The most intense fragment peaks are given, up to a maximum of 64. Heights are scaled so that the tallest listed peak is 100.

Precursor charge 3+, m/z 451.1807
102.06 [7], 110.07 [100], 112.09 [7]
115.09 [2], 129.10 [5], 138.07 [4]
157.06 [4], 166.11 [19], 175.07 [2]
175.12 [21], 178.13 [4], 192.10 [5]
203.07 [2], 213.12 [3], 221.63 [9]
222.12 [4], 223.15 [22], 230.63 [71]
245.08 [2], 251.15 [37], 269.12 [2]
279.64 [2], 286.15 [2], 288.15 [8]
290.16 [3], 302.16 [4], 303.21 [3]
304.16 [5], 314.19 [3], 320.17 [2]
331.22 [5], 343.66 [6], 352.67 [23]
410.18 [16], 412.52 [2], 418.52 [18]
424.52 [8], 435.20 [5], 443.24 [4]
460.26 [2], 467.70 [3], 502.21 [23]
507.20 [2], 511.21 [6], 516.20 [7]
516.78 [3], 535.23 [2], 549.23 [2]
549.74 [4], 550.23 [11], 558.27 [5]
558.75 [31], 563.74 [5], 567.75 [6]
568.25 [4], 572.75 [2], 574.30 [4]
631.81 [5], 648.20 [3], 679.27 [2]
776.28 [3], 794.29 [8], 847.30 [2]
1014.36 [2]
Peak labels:
| m/z | ion |
|---|---|
| 175.12 | y(1)+ +R |
| 331.22 | y(2)+ +R |
| 166.11 | y(2)++ |
| 460.26 | y(3)+ +E |
| 230.63 | y(3)++ |
| 288.15 | y(4)++ +D |
| 352.67 | y(5)++ +E |
| 410.18 | y(6)++ +D |
| 467.70 | y(7)++ +D |
| 251.15 | b(2)+ +HL |
| 648.20 | b(5)+ +S(+79.97)DD |
| 314.19 | y(2)-NH3+ |
| 443.24 | y(3)-NH3+ |
| 221.63 | y(3)-H2O++ |
| 222.12 | y(3)-NH3++ |
| 558.27 | y(4)-NH3+ |
| 279.64 | y(4)-NH3++ |
| 343.66 | y(5)-H2O++ |
| 502.21 | y(8)-H3PO4++ |
| 558.75 | y(9)-H3PO4++ |
| 320.17 | b(3)-H3PO4+ |
| 435.20 | b(4)-H3PO4+ |
| 550.23 | b(5)-H3PO4+ |
| 679.27 | b(6)-H3PO4+ |
| 794.29 | b(7)-H3PO4+ |
| 223.15 | a(2)+ |
| 418.52 | prec-H3PO4+++ |
| 245.08 | DE internal |
| 286.15 | ER internal |
| 102.06 | Imm-E |
| 110.07 | Imm-H |
| 112.09 | Imm-R-NH3 |
Sequences that fit: {"HLS(+79.97)DDEDERR": 0.99}
Formula: C49H79N18O25P
Monoisotopic mass: 1350.5201 Da
Neutral mass: 1350.520 Da
Residues the ladder does not order: H1-L2

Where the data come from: The sample was sourced from Xenopus tropicalis. Experimental condition: material: whole embryo lysate, soluble fraction; genotype: mink1 crispant; treatment: Cas9 with mink1 sgRNA injection; time: stage 12. The spectra were recorded on LTQ Orbitrap Elite.